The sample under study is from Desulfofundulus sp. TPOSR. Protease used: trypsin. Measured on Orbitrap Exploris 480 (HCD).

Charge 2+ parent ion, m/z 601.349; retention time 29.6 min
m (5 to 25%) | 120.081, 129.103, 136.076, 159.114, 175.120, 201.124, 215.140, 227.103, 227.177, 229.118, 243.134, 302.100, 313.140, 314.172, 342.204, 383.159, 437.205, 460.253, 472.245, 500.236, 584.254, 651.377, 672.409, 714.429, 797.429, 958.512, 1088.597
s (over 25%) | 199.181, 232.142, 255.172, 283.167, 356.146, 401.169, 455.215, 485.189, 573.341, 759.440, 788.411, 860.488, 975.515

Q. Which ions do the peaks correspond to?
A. {"y1+": 175.120, "y2+": 232.142, "y4+": 460.253, "y5+": 573.341, "y6+": 672.409, "y7+": 759.440, "y8+": 860.488, "y9+": 975.515, "y10+": 1088.597, "b2+": 227.177, "b3+": 342.204, "a2+": 199.181, "LD-CO internal": 201.124, "LD internal": 229.118}

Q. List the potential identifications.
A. LLDTSVIIDGR (confidence 90%)

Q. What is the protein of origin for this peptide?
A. TRAM domain-containing protein (GFC01_06795, A0A6N7IS78, Desulfofundulus thermobenzoicus), residues 167 to 177; the same sequence is also encoded elsewhere (other genes: 1).

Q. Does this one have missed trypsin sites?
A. Count: 0.

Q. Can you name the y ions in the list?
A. y1, y2, y4, y5, y6, y7, y8, y9 and y10.